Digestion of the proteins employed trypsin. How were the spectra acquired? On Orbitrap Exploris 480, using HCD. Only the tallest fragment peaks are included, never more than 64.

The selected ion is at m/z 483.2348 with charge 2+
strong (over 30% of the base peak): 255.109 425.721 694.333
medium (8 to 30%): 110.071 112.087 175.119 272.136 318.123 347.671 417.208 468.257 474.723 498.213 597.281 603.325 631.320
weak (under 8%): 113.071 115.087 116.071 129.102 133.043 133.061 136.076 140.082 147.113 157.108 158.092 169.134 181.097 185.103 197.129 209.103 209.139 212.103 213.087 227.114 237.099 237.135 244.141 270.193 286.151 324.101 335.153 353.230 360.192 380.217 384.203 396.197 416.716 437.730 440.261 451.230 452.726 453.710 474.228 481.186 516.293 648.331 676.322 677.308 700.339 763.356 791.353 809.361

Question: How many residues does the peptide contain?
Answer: 7 residues.

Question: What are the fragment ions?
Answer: y1 at 175.119 | y2 at 335.153 | y3 at 498.213 | y4 at 597.281 | y5 at 694.333 | y5^2 at 347.671 | y6^2 at 425.721 | b2 at 272.136 | b4 at 468.257 | b5 at 631.320 | b6 at 791.353 | y1-H2O at 157.108 | y1-NH3 at 158.092 | y2-NH3 at 318.123 | y3-NH3 at 481.186 | y5-NH3 at 677.308 | y6-NH3^2 at 417.208 | b2-NH3 at 255.109 | b4-NH3 at 451.230 | a2 at 244.141 | a4 at 440.261 | a5 at 603.325 | a6 at 763.356 | prec-H2O^2 at 474.228 | prec-NH3^2 at 474.723 | int. PV-CO at 169.134 | int. PV at 197.129 | int. YC[Carbamidomethyl] at 324.101 | int. RPV at 353.230 | int. PVY at 360.192 | int. RPVY at 516.293 | imm R-NH3 at 112.087 | imm C(cam) at 133.043 | imm Y at 136.076

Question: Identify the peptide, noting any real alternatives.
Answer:
1. DRPVYC[Carbamidomethyl]R - 99%